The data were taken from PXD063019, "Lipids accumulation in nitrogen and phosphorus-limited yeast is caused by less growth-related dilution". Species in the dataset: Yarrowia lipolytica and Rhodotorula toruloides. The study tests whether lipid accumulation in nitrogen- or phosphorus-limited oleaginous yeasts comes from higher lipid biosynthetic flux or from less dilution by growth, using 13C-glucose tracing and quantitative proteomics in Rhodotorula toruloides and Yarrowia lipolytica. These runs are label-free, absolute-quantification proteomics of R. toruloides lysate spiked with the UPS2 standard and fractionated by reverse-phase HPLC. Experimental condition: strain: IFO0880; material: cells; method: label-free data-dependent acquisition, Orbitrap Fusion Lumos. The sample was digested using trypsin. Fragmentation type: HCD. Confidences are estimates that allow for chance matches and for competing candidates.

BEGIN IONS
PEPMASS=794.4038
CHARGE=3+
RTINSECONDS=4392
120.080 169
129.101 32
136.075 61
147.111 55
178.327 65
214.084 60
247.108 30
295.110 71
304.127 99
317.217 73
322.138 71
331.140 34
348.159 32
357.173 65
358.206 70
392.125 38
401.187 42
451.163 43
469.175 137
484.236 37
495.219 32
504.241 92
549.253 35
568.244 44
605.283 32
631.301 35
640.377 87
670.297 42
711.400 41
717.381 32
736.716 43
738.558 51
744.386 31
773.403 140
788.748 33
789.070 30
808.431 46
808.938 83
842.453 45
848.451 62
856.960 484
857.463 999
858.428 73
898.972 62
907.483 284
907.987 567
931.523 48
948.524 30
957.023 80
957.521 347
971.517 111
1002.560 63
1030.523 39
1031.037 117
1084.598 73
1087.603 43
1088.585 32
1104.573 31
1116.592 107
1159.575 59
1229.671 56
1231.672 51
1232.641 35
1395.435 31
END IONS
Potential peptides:
- SSFM[Oxidation]VTPGSELINATIERDGLK (confident)
Modified residues: oxidation on M4
Theoretical neutral mass: 2380.1944 Da
Precursor error: -2.0 ppm
Explained intensity: 48%
Bonds covered: 12 of 21
Peak assignments: 147.11 y1 | 317.22 y3 | 717.38 y6 | 931.52 y8 | 1002.56 y9 | 1116.59 y10 | 1229.67 y11 | 808.43 y15^2+ | 856.96 y16^2+ | 907.48 y17^2+ | 957.02 y18^2+ | 1030.52 y19^2+ | 322.14 b3 | 469.18 b4 | 568.24 b5 | 129.10 y1-18 | 848.45 y16-17^2+ | 898.97 y17-17^2+ | 948.52 y18-17^2+ | 304.13 b3-18 | 451.16 b4-18 | 504.24 b5-64 | 348.16 int M[Oxidation]VT | 484.24 int PGSEL | 120.08 imm F | 808.94 y15^2+ isotope | 907.99 y17^2+ isotope